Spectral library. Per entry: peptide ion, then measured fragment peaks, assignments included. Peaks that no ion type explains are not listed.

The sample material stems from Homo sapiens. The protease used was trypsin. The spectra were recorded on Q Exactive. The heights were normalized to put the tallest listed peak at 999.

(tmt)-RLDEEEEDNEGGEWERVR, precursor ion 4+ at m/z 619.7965
102.056	298	immonium E
159.093	126	immonium W
175.120	276	y1
193.640	65	b1++
215.649	167	y3++
230.171	153	cleaved tag
274.189	71	y2
307.696	999	b3++
372.217	140	b4++
373.211	277	y5++
413.263	74	y3-NH3
436.740	174	b5++
494.754	652	y8++
501.260	185	b6++
542.307	140	y4-NH3
565.783	176	b7++
607.787	109	y10-NH3++
615.293	298	parent-H2O++++
615.543	266	parent-NH3++++
616.297	619	y10++
623.297	784	b8++
673.809	261	y11++
680.317	469	b9++
728.388	178	y5-NH3
738.332	270	y12++
793.348	130	b12-NH3++
855.445	93	b5-NH3
866.377	252	b13++
922.887	147	y15-H2O++
931.895	398	y15++
Conf.: very high

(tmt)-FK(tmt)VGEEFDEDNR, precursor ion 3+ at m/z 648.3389
102.056	23	immonium E
120.082	44	immonium F
158.094	37	y1-NH3
175.120	133	y1
230.171	222	cleaved tag
272.137	159	y2-NH3
289.163	899	y2
367.754	93	b2++
377.240	43	b1
404.190	48	y3
417.288	93	b3++
445.799	64	b4++
510.322	158	b5++
533.234	200	y4
574.842	261	b6++
705.891	614	b8++
770.411	146	b9++
783.882	64	y11++
795.330	52	y6
827.925	999	b10++
924.373	50	y7
1110.435	85	y9
Conf.: very high